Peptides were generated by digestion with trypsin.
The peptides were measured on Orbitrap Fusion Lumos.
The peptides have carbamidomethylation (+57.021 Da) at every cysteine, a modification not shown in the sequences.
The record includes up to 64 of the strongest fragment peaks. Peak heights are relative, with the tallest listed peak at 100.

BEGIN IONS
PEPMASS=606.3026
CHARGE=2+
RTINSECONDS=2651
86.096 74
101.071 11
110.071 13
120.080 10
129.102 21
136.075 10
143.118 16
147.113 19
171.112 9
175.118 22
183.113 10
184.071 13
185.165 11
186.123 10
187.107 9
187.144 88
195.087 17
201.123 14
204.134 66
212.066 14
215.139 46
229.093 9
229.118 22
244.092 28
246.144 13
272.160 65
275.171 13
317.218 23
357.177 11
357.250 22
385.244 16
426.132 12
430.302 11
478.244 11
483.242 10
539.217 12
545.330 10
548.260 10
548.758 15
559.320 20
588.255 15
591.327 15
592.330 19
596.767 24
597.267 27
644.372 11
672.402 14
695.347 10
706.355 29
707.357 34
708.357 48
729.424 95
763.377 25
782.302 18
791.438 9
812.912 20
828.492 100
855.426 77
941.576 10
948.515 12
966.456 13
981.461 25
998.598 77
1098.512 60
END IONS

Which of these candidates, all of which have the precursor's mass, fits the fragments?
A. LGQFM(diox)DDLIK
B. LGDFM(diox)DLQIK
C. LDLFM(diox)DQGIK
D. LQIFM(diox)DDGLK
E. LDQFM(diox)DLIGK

Candidate E: LDQFM(diox)DLIGK.

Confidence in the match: probable, 90%
Matched peaks:
y1	147.113
y2	204.134
y3	317.218
y4	430.302
y5	545.330
y6	708.357
y7	855.426
y9	1098.512
b2	229.118
b3	357.177
b6	782.302
y1-H2O	129.102
y2-H2O	186.123
y2-NH3	187.107
y8-NH3	966.456
y8-H2O^2	483.242
a2	201.123
int. FM(diox)D	426.132
int. FM(diox)DL	539.217
Imm-L/I	86.096
Imm-Q	101.071
Imm-F	120.080